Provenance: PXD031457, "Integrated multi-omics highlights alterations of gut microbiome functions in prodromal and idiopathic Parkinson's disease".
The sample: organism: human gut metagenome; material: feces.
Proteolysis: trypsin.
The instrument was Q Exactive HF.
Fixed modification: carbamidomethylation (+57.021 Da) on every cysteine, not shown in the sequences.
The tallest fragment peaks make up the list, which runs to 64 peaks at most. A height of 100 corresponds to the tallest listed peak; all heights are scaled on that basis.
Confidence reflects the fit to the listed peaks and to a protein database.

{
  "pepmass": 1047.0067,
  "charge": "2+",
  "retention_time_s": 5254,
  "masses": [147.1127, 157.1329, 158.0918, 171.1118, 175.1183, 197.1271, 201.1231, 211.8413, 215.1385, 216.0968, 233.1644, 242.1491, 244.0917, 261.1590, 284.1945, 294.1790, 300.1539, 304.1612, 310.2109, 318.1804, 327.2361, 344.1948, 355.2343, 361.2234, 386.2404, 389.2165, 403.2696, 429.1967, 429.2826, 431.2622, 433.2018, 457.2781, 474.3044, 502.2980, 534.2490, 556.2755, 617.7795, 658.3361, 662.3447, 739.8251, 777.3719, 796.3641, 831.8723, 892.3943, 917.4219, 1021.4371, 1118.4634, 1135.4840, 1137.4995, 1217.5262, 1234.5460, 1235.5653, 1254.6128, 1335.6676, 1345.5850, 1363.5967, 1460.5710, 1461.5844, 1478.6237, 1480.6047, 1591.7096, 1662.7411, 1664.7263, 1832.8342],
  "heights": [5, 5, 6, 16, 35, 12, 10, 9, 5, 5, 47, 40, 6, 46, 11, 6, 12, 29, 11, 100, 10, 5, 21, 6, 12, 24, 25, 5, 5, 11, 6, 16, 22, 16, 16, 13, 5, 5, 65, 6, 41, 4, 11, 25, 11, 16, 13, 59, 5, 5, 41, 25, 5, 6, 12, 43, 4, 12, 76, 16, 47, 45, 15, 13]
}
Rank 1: FLGLALDEVNEDDKTEER [almost certain, 99%]
PTMs: none
Molecular formula: C89H141N23O35
Calculated mass: 2091.9960 Da
Error: +1.3 ppm
Share of listed intensity explained: 81%
Measured neutral mass: 2091.999 Da
Order not shown by the fragments: F1-L2
Fragment assignments: y1 (175.1183) | y2 (304.1612) | y3 (433.2018) | y4 (534.2490) | y5 (662.3447) | y6 (777.3719) | y7 (892.3943) | y8 (1021.4371) | y9 (1135.4840) | y10 (1234.5460) | y10++ (617.7795) | y11 (1363.5967) | y12 (1478.6237) | y12++ (739.8251) | y13 (1591.7096) | y13++ (796.3641) | y14 (1662.7411) | y14++ (831.8723) | y16 (1832.8342) | b2 (261.1590) | b3 (318.1804) | b4 (431.2622) | b5 (502.2980) | y1-NH3 (158.0918) | y9-NH3 (1118.4634) | y10-NH3 (1217.5262) | y11-H2O (1345.5850) | y12-NH3 (1461.5844) | a2 (233.1644) | a4 (403.2696) | a5 (474.3044) | int(LG) (171.1118) | int(NE-CO) (216.0968) | int(GLA) (242.1491) | int(NE) (244.0917) | int(LGL) (284.1945) | int(ALD) (300.1539) | int(LGLA) (355.2343) | int(ALDE) (429.1967)